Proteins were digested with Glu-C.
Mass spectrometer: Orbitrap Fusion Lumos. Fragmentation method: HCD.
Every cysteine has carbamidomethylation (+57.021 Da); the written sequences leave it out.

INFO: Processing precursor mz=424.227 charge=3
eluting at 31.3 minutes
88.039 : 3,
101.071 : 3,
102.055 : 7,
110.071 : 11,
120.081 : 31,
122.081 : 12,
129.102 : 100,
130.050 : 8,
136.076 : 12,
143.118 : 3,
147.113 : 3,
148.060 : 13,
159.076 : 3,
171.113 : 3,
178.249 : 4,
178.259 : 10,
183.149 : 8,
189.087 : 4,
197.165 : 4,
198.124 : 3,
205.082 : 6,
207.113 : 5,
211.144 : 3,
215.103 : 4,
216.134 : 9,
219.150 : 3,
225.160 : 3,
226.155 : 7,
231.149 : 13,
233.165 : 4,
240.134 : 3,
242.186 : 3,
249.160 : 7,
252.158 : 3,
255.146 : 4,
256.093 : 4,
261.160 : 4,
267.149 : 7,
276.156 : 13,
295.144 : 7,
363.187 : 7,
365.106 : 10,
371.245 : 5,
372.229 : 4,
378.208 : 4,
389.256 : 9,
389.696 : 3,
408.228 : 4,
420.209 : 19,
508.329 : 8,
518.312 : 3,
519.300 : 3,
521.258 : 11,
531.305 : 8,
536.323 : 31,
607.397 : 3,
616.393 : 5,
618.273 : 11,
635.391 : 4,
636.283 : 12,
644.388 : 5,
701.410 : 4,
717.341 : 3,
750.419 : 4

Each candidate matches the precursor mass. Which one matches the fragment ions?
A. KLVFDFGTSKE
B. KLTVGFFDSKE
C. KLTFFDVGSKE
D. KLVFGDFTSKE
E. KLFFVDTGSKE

E, i.e. KLFFVDTGSKE.

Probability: 0.99
Fragment ions: 148.060 y1+ +E, 276.156 y2+ +K, 363.187 y3+ +S, 420.209 y4+ +G, 521.258 y5+ +T, 636.283 y6+ +D, 242.186 b2+ +KL, 389.256 b3+ +F, 536.323 b4+ +F, 635.391 b5+ +V, 750.419 b6+ +D, 130.050 y1-H2O+, 618.273 y6-H2O+, 717.341 y7-H2O+, 225.160 b2-NH3+, 371.245 b3-H2O+, 372.229 b3-NH3+, 518.312 b4-H2O+, 519.300 b4-NH3+, 508.329 a4+, 607.397 a5+, 408.228 int(LFF), 88.039 imm(D), 102.055 imm(E), 120.081 imm(F)